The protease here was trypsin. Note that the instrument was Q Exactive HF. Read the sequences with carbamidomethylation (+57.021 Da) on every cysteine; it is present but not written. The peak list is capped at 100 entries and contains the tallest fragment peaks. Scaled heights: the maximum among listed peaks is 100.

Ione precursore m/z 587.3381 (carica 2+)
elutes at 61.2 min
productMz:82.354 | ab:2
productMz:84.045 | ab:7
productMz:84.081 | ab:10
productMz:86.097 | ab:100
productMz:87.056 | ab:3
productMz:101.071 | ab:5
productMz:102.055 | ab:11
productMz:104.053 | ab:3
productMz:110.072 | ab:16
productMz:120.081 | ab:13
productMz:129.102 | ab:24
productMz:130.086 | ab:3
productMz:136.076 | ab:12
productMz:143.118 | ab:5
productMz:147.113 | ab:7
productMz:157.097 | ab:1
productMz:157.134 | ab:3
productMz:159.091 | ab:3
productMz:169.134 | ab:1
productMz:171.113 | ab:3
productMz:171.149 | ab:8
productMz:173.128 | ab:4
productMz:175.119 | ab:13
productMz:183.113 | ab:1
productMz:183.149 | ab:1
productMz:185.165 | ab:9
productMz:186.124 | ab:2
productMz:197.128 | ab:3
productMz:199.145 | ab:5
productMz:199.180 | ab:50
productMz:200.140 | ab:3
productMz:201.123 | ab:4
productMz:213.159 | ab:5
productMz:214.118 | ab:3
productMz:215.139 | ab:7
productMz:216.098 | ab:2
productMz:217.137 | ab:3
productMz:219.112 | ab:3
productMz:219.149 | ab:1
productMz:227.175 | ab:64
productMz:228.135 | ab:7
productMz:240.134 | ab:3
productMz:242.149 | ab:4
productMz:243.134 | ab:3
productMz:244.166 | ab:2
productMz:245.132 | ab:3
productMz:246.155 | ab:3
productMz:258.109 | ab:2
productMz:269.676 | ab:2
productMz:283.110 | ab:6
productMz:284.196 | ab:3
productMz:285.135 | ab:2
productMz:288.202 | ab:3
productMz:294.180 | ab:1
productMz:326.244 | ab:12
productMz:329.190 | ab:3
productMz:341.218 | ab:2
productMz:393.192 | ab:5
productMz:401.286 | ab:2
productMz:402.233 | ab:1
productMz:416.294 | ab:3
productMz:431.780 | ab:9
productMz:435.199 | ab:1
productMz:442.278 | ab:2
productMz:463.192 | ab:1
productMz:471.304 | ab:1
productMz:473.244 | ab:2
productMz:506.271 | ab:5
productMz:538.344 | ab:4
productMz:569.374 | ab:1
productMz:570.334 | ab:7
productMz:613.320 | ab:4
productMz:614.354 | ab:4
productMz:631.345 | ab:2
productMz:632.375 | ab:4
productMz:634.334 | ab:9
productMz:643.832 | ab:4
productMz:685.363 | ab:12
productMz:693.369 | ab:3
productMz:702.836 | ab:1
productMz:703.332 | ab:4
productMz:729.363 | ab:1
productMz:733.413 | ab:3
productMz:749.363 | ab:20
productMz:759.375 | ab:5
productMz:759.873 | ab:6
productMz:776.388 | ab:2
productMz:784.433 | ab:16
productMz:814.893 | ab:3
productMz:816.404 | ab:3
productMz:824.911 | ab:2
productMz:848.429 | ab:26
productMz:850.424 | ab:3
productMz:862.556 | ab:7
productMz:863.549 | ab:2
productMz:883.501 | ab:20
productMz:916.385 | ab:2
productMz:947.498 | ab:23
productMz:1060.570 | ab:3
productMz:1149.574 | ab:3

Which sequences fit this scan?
{"ILVVDQLAM[Oxidation]R": "99%"}

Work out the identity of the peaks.
84.045 (Imm-Q-NH3), 86.097 (Imm-L/I), 101.071 (Imm-Q), 104.053 (Imm-M), 171.149 (int. VV-CO), 175.119 (y_1), 185.165 (int. LV-CO), 199.145 (int. VV), 199.180 (a_2), 213.159 (int. LV), 227.175 (b_2), 242.149 (int. QL), 326.244 (b_3), 393.192 (y_3), 442.278 (y_4-CH4SO), 506.271 (y_4), 570.334 (y_5-CH4SO), 634.334 (y_5), 685.363 (y_6-CH4SO), 749.363 (y_6), 784.433 (y_7-CH4SO), 848.429 (y_7), 883.501 (y_8-CH4SO), 947.498 (y_8)

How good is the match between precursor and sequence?
The computed m/z is 587.3366; the error is therefore +2.5 ppm.